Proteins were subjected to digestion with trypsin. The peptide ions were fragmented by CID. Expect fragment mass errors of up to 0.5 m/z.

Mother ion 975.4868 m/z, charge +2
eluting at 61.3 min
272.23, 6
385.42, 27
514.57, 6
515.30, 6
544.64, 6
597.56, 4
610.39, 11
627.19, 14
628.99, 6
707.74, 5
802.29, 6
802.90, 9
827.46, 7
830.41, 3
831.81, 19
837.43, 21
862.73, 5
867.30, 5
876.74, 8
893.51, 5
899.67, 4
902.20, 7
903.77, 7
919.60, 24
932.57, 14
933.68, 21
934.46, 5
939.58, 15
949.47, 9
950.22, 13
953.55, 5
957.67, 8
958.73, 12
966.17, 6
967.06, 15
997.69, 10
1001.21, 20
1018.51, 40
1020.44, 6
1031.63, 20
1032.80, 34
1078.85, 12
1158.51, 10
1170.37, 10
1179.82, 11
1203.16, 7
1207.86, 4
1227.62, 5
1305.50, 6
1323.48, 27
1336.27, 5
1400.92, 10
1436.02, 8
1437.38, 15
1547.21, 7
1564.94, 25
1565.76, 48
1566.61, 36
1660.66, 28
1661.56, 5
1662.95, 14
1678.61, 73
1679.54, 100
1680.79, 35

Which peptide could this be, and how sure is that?
AAGANLEYEVGTM(ox)IEIPR
Assignment confidence: very high, 99%
Could also be: none

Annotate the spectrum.
272.23	y2
932.57	y8
1031.63	y9
1565.76	y13
1679.54	y14
919.60	b9
1018.51	b10
1678.61	b16
1662.95	y14-NH3
902.20	b9-NH3
1158.51	b12-H2O
1660.66	b16-H2O
385.42	y3 or b5
610.39	b7-NH3 or y5-NH3
627.19	b7 or y5
1323.48	b13 or y11
1566.61	y13+i
1661.56	b16-H2O+i

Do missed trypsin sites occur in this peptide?
There are none.

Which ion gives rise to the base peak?
At m/z 1679.54 the ion is y14, which denotes the last 14 residues (NLEYEVGTMIEIPR), charge 1+.